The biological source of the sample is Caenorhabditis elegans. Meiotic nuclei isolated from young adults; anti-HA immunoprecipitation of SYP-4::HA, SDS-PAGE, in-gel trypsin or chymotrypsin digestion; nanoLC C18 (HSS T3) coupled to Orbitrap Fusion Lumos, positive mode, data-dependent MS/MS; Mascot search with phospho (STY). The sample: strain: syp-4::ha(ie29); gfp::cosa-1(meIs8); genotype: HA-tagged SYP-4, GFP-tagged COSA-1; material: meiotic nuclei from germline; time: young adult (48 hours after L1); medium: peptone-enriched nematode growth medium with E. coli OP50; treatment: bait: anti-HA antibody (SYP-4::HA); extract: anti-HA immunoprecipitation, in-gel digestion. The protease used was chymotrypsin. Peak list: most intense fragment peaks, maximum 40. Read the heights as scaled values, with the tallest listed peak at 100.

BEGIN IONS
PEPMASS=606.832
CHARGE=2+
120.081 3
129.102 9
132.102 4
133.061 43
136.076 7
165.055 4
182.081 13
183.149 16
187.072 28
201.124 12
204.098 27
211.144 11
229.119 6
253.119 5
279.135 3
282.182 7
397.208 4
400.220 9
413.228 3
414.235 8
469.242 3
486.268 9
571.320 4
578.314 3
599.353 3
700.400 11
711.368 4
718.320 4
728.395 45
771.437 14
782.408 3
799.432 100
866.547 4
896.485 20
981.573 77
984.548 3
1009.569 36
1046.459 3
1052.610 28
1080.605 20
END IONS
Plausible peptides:
- DITRIEAPIAN (very strong, 99%)
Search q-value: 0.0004
Precursor neutral mass: 1211.649 Da
Identified fragments: 133.061 is y1 | 204.098 is y2 | 414.235 is y4 | 984.548 is y9 | 229.119 is b2 | 486.268 is b4 | 599.353 is b5 | 728.395 is b6 | 799.432 is b7 | 400.220 is b7++ | 896.485 is b8 | 1009.569 is b9 | 1080.605 is b10 | 187.072 is y2-NH3 | 397.208 is y4-NH3 | 469.242 is b4-NH3 | 711.368 is b6-NH3 | 782.408 is b7-NH3 | 201.124 is a2 | 700.400 is a6 | 771.437 is a7 | 981.573 is a9 | 1052.610 is a10 | 183.149 is internal PI-CO | 211.144 is internal PI | 282.182 is internal API